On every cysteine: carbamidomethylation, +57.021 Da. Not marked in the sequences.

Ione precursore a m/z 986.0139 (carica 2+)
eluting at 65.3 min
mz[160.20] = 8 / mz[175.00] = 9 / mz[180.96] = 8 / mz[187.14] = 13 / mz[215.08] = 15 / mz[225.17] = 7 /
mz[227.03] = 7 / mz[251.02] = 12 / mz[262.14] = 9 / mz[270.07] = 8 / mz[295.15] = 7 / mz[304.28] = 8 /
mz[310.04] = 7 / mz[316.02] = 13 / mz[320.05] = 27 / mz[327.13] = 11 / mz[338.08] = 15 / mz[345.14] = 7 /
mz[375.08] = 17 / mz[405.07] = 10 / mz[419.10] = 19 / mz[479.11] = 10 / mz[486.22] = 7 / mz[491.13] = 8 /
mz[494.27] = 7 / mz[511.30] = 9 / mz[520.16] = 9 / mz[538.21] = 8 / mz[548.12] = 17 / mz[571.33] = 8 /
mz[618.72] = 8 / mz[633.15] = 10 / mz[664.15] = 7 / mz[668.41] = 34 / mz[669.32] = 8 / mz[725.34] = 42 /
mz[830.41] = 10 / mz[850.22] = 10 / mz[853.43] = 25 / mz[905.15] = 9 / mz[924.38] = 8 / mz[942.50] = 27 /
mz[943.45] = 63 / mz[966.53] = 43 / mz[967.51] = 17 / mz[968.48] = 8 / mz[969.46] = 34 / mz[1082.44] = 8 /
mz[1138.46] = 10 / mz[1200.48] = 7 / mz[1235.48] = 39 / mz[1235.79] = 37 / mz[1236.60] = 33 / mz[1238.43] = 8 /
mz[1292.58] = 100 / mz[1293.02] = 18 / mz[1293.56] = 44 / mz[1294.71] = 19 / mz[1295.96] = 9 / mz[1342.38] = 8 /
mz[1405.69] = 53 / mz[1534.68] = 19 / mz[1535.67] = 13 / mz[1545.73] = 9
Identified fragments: 175.00 y1; 262.14 y2; 375.08 y3; 571.33 y5; 668.41 y6; 725.34 y7; 853.43 y8; 966.53 y9; 1138.46 y11; 1235.48 y12; 618.72 y12²⁺; 1292.58 y13; 1405.69 y14; 1534.68 y15; 942.50 y18²⁺; 251.02 b2; 338.08 b3; 320.05 b3-H2O; 419.10 b4-H2O; 548.12 b5-H2O; 310.04 a3; 538.21 a5; 669.32 y6 13C; 967.51 y9 13C; 1535.67 y15 13C
Best hit: SYSVELGPGDLQGPPVISR - 0.99
PTMs: none | Elemental formula: C87H139N23O29 | Cleavages seen: 16 of 18 | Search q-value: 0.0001 | Neutral mass: 1970.013 Da

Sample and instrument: Cleaved with trypsin. Precursor fragmentation: HCD. Fragment m/z values are accurate only to about 0.5.